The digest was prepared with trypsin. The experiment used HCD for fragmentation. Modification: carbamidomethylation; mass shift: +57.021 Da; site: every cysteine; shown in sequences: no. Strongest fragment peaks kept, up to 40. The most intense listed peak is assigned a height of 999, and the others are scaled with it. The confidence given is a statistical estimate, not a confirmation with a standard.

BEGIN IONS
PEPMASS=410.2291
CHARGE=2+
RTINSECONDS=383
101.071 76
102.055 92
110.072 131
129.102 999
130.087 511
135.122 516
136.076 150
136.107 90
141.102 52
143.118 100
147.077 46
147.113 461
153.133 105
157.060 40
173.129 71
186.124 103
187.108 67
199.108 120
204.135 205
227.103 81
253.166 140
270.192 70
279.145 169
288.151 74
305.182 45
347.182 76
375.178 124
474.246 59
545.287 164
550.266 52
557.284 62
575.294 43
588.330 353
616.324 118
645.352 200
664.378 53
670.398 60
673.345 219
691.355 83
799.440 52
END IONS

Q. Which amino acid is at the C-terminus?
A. Lysine (K).

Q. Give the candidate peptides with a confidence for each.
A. LRMSGAGK (95%)

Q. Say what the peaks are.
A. 129.102 is y1-H2O+, 130.087 is y1-NH3+, 147.113 is y1+, 186.124 is y2-H2O+, 187.108 is y2-NH3+, 204.135 is y2+, 253.166 is b2-NH3+, 270.192 is b2+, 545.287 is b5+, 550.266 is y6+, 588.330 is a6+, 616.324 is b6+, 645.352 is a7+, 673.345 is b7+

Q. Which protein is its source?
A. ATP-dependent 6-phosphofructokinase, liver type (Pfkl, P12382), residues 9 to 16.